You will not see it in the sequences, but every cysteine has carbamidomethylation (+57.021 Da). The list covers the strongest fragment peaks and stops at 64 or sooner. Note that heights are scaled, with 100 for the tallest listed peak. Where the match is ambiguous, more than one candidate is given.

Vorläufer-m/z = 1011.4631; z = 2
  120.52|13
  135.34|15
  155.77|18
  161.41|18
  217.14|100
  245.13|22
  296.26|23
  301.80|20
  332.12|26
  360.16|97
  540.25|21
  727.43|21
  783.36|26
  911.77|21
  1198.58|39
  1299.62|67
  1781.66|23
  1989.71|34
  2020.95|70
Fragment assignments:
540.25 → y4
1198.58 → y11
1299.62 → y12
245.13 → b2
360.16 → b3
217.14 → a2
Best match: MIDFSETSVTQSGVDMFK (90%)
Chemical formula: C87H136N20O31S2
Theoretical neutral mass: 2020.9122 Da
Error: -0.3 ppm
Cleavages seen: 5 of 17
Source protein: Uncharacterized protein LOC113508914 isoform X1 (LOC113508914, A0A7E5X3W4)
Protein's organism: Trichoplusia ni
Observed mass: 2020.912 Da

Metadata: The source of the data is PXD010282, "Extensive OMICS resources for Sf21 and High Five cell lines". The study covers Spodoptera frugiperda and Trichoplusia ni. Cleaved with trypsin. Where isotope peaks gave a fragment's charge, it was converted to its singly charged m/z.